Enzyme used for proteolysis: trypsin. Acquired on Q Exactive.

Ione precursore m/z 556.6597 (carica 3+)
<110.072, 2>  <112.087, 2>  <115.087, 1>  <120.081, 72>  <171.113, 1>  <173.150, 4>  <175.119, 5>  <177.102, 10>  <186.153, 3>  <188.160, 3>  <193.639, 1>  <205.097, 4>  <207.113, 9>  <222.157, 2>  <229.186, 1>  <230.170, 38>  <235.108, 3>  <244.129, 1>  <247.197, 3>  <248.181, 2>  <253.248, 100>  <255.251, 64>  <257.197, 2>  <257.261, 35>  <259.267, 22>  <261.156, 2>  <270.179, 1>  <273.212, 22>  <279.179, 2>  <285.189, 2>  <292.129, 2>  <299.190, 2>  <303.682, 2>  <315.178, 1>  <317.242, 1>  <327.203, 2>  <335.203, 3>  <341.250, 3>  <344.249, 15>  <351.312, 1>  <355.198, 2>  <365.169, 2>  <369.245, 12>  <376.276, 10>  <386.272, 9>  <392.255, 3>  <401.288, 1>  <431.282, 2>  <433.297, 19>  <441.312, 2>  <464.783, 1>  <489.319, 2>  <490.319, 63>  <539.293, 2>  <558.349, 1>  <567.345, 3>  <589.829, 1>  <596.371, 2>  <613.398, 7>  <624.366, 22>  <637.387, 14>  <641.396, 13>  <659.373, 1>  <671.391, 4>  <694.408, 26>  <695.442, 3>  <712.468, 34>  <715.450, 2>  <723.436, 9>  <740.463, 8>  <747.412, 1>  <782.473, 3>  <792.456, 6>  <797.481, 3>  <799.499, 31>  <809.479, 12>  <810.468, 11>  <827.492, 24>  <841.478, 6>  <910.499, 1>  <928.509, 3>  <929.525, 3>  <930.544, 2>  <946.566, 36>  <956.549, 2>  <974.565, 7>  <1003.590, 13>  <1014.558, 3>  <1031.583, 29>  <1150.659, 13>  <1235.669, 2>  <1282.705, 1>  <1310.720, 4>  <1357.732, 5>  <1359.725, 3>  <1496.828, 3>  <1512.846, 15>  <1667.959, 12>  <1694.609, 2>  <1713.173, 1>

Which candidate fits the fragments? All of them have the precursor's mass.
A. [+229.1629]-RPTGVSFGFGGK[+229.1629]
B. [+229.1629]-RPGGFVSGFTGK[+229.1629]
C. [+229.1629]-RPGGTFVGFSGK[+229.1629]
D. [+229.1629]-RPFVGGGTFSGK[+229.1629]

Which one? A, [+229.1629]-RPTGVSFGFGGK[+229.1629]. Matching the b and y ions to the spectrum gives 17 for A, 8 for B, 7 for C and 6 for D.

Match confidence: very strong, 99%
Annotation:
120.081  Imm-F
490.319  y3
230.170  cleaved tag
946.566  a7
712.468  a5
799.499  a6
1031.583  b8
694.408  y5
827.492  b6
624.366  b4-NH3
433.297  y2
637.387  y4
1003.590  a8
641.396  b4
1667.959  parent
809.479  b6-H2O
810.468  b6-NH3
376.276  y1
723.436  b5-NH3
386.272  b1
740.463  b5
974.565  b7
613.398  a4
841.478  y6
1014.558  b8-NH3
567.345  b3-NH3
928.509  y7
1235.669  b10
956.549  b7-H2O
292.129  internal SFG
355.198  internal PTGV
112.087  Imm-R-NH3
910.499  y7-H2O
1282.705  y11
193.639  b1++
589.829  b9++
244.129  internal GVS